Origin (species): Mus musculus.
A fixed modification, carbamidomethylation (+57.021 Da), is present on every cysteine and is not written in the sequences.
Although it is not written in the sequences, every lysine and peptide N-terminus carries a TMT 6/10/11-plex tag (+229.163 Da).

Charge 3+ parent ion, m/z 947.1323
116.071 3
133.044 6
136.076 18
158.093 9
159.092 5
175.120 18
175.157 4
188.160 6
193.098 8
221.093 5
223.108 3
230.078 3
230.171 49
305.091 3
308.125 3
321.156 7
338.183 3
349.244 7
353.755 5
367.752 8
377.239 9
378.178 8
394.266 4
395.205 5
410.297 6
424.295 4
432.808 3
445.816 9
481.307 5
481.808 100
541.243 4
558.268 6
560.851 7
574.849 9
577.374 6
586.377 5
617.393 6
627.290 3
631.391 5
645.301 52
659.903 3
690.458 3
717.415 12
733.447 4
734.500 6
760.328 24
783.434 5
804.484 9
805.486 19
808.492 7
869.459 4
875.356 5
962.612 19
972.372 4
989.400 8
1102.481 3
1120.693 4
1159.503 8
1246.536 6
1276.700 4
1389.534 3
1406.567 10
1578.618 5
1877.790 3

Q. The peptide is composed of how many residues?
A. A total of 20 residues.

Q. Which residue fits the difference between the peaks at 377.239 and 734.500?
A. The step is 357.261; lysine (K) with a TMT 6/10/11-plex tag has residue mass 357.258 and matches it.

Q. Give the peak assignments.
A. 175.120 is y1 +R, 338.183 is y2 +Y, 395.205 is y3 +G, 558.268 is y4 +Y, 645.301 is y5 +S, 760.328 is y6 +D, 875.356 is y7 +D, 989.400 is y8 +N, 1102.481 is y9 +L, 1159.503 is y10 +G, 1246.536 is y11 +S, 1406.567 is y12 +C, 1578.618 is y14 +GN[Deamidated], 1877.790 is y16 +WL, 377.239 is b1 +F, 734.500 is b2 +K, 367.752 is b2++, 424.295 is b3++ +L, 962.612 is b4 +D, 481.808 is b4++, 574.849 is b5++ +W, 631.391 is b6++ +L, 659.903 is b7++ +G, 717.415 is b8++ +N[Deamidated], 869.459 is b11++ +CSG, 158.093 is y1-NH3, 321.156 is y2-NH3, 378.178 is y3-NH3, 541.243 is y4-NH3, 627.290 is y5-H2O, 972.372 is y8-NH3, 1389.534 is y12-NH3, 349.244 is a1, 193.098 is int(YG-CO), 221.093 is int(YG), 230.078 is int(ND), 305.091 is int(CSG), 308.125 is int(SYG), 586.377 is int(KLD), 133.044 is Imm-C(cam), 136.076 is Imm-Y, 159.092 is Imm-W, 230.171 is intact tag

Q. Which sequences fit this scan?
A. FKLDWLGN[Deamidated]CSGLNDDSYGYR
Match confidence: very high, 99%

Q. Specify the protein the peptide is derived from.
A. Sodium/potassium-transporting ATPase subunit beta-1 (Atp1b1, P14094), residues 151 to 170.

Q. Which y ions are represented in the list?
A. y1, y2, y3, y4, y5, y6, y7, y8, y9, y10, y11, y12, y14 and y16.